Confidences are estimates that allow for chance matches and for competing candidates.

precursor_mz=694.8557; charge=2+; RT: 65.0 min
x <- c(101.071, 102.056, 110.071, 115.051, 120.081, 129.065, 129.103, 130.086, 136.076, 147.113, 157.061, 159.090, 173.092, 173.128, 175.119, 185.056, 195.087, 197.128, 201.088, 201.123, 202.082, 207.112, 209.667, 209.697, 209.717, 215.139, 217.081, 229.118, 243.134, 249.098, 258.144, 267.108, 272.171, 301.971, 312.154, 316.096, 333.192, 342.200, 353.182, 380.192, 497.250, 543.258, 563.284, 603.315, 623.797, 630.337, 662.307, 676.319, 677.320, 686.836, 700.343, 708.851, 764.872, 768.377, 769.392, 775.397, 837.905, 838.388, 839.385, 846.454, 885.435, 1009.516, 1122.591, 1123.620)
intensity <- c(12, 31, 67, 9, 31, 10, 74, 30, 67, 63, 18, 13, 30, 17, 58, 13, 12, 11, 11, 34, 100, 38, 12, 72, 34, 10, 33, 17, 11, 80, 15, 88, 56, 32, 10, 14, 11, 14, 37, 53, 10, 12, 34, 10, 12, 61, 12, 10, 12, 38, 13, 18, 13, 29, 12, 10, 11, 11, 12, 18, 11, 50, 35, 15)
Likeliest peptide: EHIYSLEQLEK
Match confidence: secure, 99%
Modified residues: none
Elemental formula: C62H97N15O21
Monoisotopic mass: 1387.6983 Da
Mass error: -1.1 ppm
Cleavages seen: 5 of 10
Observed mass: 1387.697 Da
Order taken from the database: S5-E10
Matched peaks: 147.113: y1; 846.454: y7; 1009.516: y8; 1122.591: y9; 630.337: y10++; 267.108: b2; 380.192: b3; 543.258: b4; 129.103: y1-H2O; 130.086: y1-NH3; 258.144: y2-H2O; 249.098: b2-H2O; 102.056: a1; 101.071: immonium Q; 110.071: immonium H; 136.076: immonium Y

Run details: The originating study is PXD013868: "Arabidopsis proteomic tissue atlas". The origin of the sample is Arabidopsis thaliana. Recorded for this sample: strain: Columbia-0; genotype: wild type. Proteolytic enzyme: trypsin. Instrument: Q Exactive HF; fragmentation: HCD.